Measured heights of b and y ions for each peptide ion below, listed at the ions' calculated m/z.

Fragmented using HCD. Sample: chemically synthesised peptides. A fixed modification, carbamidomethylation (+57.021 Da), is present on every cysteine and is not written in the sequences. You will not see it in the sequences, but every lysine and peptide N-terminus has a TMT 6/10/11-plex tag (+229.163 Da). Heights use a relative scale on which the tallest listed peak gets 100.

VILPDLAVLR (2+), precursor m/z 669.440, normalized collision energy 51
moz=1009.640 rel=2 ion=y9; moz=951.608 rel=2 ion=b7; moz=896.556 rel=2 ion=y8; moz=880.570 rel=6 ion=b6; moz=783.472 rel=6 ion=y7; moz=767.486 rel=53 ion=b5; moz=686.420 rel=2 ion=y6; moz=571.393 rel=43 ion=y5; moz=555.407 rel=49 ion=b3; moz=458.309 rel=6 ion=y4;
moz=442.323 rel=70 ion=b2; moz=387.271 rel=5 ion=y3; moz=329.239 rel=100 ion=b1; moz=288.203 rel=16 ion=y2; moz=286.200 rel=3 ion=y5++; moz=175.119 rel=81 ion=y1

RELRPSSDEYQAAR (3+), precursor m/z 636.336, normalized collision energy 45
moz=1123.501 rel=27 ion=y10; moz=1026.449 rel=10 ion=y9; moz=939.417 rel=9 ion=y8; moz=866.944 rel=5 ion=b13++; moz=852.385 rel=8 ion=y7; moz=831.426 rel=1 ion=b12++; moz=795.907 rel=8 ion=b11++; moz=784.499 rel=2 ion=b4; moz=761.368 rel=3 ion=y13++; moz=737.358 rel=27 ion=y6;
moz=731.878 rel=9 ion=b10++; moz=696.847 rel=7 ion=y12++; moz=650.346 rel=22 ion=b9++; moz=640.305 rel=2 ion=y11++; moz=628.398 rel=5 ion=b3; moz=608.315 rel=20 ion=y5; moz=585.825 rel=44 ion=b8++; moz=528.312 rel=3 ion=b7++; moz=515.314 rel=4 ion=b2; moz=445.252 rel=7 ion=y4;
moz=441.280 rel=1 ion=b5++; moz=392.753 rel=4 ion=b4++; moz=386.271 rel=11 ion=b1; moz=317.193 rel=7 ion=y3; moz=314.703 rel=1 ion=b3++; moz=258.161 rel=6 ion=b2++; moz=246.156 rel=6 ion=y2; moz=193.639 rel=3 ion=b1++; moz=175.119 rel=100 ion=y1; moz=159.100 rel=2 ion=y3++

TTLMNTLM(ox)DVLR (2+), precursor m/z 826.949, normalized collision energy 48
moz=1004.565 rel=4 ion=b7; moz=891.481 rel=18 ion=b6; moz=863.466 rel=9 ion=y7; moz=790.433 rel=36 ion=b5; moz=676.390 rel=43 ion=b4; moz=545.350 rel=60 ion=b3; moz=502.298 rel=14 ion=y4; moz=432.266 rel=55 ion=b2; moz=387.271 rel=89 ion=y3; moz=331.218 rel=39 ion=b1;
moz=288.203 rel=13 ion=y2; moz=175.119 rel=100 ion=y1

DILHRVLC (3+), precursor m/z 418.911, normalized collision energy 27
moz=797.445 rel=4 ion=y6; moz=708.424 rel=2 ion=b4; moz=684.361 rel=61 ion=y5; moz=571.365 rel=35 ion=b3; moz=547.302 rel=34 ion=y4; moz=538.843 rel=100 ion=b7++; moz=482.301 rel=58 ion=b6++; moz=458.281 rel=75 ion=b2; moz=455.768 rel=7 ion=y7++; moz=432.766 rel=60 ion=b5++;
moz=399.226 rel=6 ion=y6++; moz=354.716 rel=5 ion=b4++; moz=345.197 rel=30 ion=b1; moz=342.684 rel=40 ion=y5++; moz=292.133 rel=12 ion=y2; moz=179.048 rel=81 ion=y1

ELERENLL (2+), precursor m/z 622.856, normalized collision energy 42
moz=886.483 rel=28 ion=b5; moz=773.415 rel=16 ion=y6; moz=757.441 rel=4 ion=b4; moz=644.373 rel=29 ion=y5; moz=601.339 rel=88 ion=b3; moz=557.309 rel=10 ion=b7++; moz=500.767 rel=28 ion=b6++; moz=472.297 rel=84 ion=b2; moz=443.753 rel=15 ion=y7++; moz=379.224 rel=35 ion=b4++;
moz=359.213 rel=100 ion=b1; moz=245.186 rel=15 ion=y2; moz=132.102 rel=25 ion=y1

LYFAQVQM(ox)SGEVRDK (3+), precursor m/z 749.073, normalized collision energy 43
moz=1079.609 rel=3 ion=b7; moz=1019.568 rel=6 ion=y7; moz=951.550 rel=8 ion=b6; moz=932.536 rel=3 ion=y6; moz=875.515 rel=4 ion=y5; moz=852.482 rel=34 ion=b5; moz=746.472 rel=16 ion=y4; moz=724.423 rel=44 ion=b4; moz=653.386 rel=62 ion=b3; moz=647.404 rel=3 ion=y3;
moz=506.318 rel=84 ion=b2; moz=491.303 rel=30 ion=y2; moz=466.772 rel=20 ion=y6++; moz=438.261 rel=2 ion=y5++; moz=376.276 rel=93 ion=y1; moz=373.740 rel=34 ion=y4++; moz=343.254 rel=100 ion=b1; moz=324.206 rel=2 ion=y3++

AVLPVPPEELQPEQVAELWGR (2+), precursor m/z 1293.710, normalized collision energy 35
moz=1977.008 rel=2 ion=y17; moz=1877.939 rel=52 ion=y16; moz=1780.886 rel=8 ion=y15; moz=1683.834 rel=2 ion=y14; moz=1554.791 rel=5 ion=y13; moz=1425.749 rel=7 ion=y12; moz=1402.814 rel=6 ion=b11; moz=1312.664 rel=5 ion=y11; moz=1274.756 rel=2 ion=b10; moz=1184.606 rel=25 ion=y10;
moz=1161.672 rel=3 ion=b9; moz=1037.534 rel=2 ion=y18++; moz=958.510 rel=7 ion=y8; moz=939.473 rel=36 ion=y16++; moz=830.452 rel=2 ion=y7; moz=731.383 rel=4 ion=y6; moz=709.481 rel=68 ion=b5; moz=660.346 rel=2 ion=y5; moz=610.413 rel=19 ion=b4; moz=531.304 rel=8 ion=y4;
moz=513.360 rel=100 ion=b3; moz=418.220 rel=3 ion=y3; moz=400.276 rel=76 ion=b2; moz=301.207 rel=29 ion=b1; moz=232.140 rel=2 ion=y2; moz=175.119 rel=3 ion=y1

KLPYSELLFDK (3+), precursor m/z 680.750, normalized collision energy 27
moz=1340.730 rel=2 ion=y9; moz=1080.614 rel=2 ion=y7; moz=864.539 rel=5 ion=y5; moz=832.987 rel=26 ion=b10++; moz=775.473 rel=17 ion=b9++; moz=751.455 rel=22 ion=y4; moz=701.939 rel=100 ion=b8++; moz=700.512 rel=3 ion=b2; moz=670.869 rel=3 ion=y9++; moz=645.397 rel=76 ion=b7++;
moz=638.371 rel=54 ion=y3; moz=588.855 rel=34 ion=b6++; moz=524.334 rel=5 ion=b5++; moz=491.303 rel=22 ion=y2; moz=480.818 rel=10 ion=b4++; moz=376.276 rel=25 ion=y1; moz=376.231 rel=2 ion=y4++; moz=350.760 rel=15 ion=b2++; moz=294.218 rel=1 ion=b1++

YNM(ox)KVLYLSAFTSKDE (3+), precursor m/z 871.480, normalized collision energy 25
moz=1389.710 rel=10 ion=y10; moz=1226.647 rel=17 ion=y9; moz=1113.562 rel=46 ion=y8; moz=1026.531 rel=23 ion=y7; moz=997.047 rel=8 ion=b13++; moz=955.493 rel=44 ion=y6; moz=953.531 rel=29 ion=b12++; moz=903.007 rel=54 ion=b11++; moz=829.473 rel=77 ion=b10++; moz=808.425 rel=55 ion=y5;
moz=793.954 rel=61 ion=b9++; moz=750.438 rel=100 ion=b8++; moz=707.377 rel=38 ion=y4; moz=693.896 rel=65 ion=b7++; moz=620.345 rel=15 ion=y3; moz=612.365 rel=59 ion=b6++; moz=555.823 rel=21 ion=b5++; moz=478.250 rel=9 ion=y6++; moz=393.234 rel=7 ion=b1

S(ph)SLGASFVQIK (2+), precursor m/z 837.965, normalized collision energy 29
moz=1299.655 rel=13 ion=b10; moz=1278.762 rel=34 ion=y10; moz=1191.730 rel=14 ion=y9; moz=1186.571 rel=12 ion=b9; moz=1078.646 rel=46 ion=y8; moz=1058.512 rel=22 ion=b8; moz=1021.624 rel=15 ion=y7; moz=959.444 rel=3 ion=b7; moz=950.587 rel=35 ion=y6; moz=863.555 rel=22 ion=y5;
moz=812.375 rel=5 ion=b6; moz=725.343 rel=24 ion=b5; moz=716.487 rel=30 ion=y4; moz=654.306 rel=14 ion=b4; moz=617.418 rel=56 ion=y3; moz=597.285 rel=27 ion=b3; moz=489.360 rel=42 ion=y2; moz=484.201 rel=7 ion=b2; moz=397.169 rel=52 ion=b1; moz=376.276 rel=100 ion=y1

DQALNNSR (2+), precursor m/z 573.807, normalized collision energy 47
moz=802.417 rel=44 ion=y7; moz=771.420 rel=24 ion=b5; moz=657.377 rel=23 ion=b4; moz=544.293 rel=100 ion=b3; moz=473.256 rel=75 ion=b2; moz=376.194 rel=12 ion=y3; moz=345.197 rel=74 ion=b1; moz=262.151 rel=20 ion=y2; moz=175.119 rel=68 ion=y1

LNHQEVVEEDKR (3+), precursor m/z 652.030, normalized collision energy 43
moz=1232.668 rel=7 ion=y8; moz=1103.626 rel=5 ion=y7; moz=1004.557 rel=9 ion=y6; moz=950.526 rel=7 ion=b6; moz=905.489 rel=9 ion=y5; moz=890.486 rel=7 ion=b11++; moz=851.457 rel=15 ion=b5; moz=806.418 rel=7 ion=y11++; moz=776.446 rel=9 ion=y4; moz=749.397 rel=10 ion=y10++;
moz=722.415 rel=11 ion=b4; moz=680.867 rel=5 ion=y9++; moz=647.404 rel=6 ion=y3; moz=616.838 rel=5 ion=y8++; moz=594.356 rel=34 ion=b3; moz=552.317 rel=7 ion=y7++; moz=532.377 rel=43 ion=y2; moz=502.782 rel=4 ion=y6++; moz=475.766 rel=8 ion=b6++; moz=457.297 rel=48 ion=b2;
moz=426.232 rel=48 ion=b5++; moz=388.727 rel=5 ion=y4++; moz=361.711 rel=42 ion=b4++; moz=343.254 rel=24 ion=b1; moz=324.206 rel=7 ion=y3++; moz=297.682 rel=15 ion=b3++; moz=266.692 rel=100 ion=y2++; moz=175.119 rel=76 ion=y1